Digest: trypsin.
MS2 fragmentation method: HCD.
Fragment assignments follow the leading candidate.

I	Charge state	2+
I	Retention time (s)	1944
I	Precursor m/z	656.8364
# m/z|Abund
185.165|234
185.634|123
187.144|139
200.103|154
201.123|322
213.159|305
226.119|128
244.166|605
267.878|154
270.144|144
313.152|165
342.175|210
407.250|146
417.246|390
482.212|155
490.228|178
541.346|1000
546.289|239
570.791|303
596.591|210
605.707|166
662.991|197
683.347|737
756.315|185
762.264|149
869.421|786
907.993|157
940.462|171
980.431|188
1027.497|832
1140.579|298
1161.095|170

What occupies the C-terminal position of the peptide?
Lysine, symbol K.

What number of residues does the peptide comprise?
Number of residues: 13.

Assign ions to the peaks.
m/z 417.246: y5
m/z 546.289: y6 +E
m/z 683.347: y7 +H
m/z 342.175: y7 2+
m/z 869.421: y8 +W
m/z 940.462: y9 +A
m/z 1027.497: y10 +S
m/z 1140.579: y11 +L
m/z 570.791: y11 2+
m/z 201.123: y2-NH3
m/z 200.103: int. AAG
m/z 482.212: int. SAWH

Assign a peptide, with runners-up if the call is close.
TALSAWHEAAGAK
Reliability: very strong

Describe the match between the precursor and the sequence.
Calculated m/z: 656.8359; error: +0.8 ppm.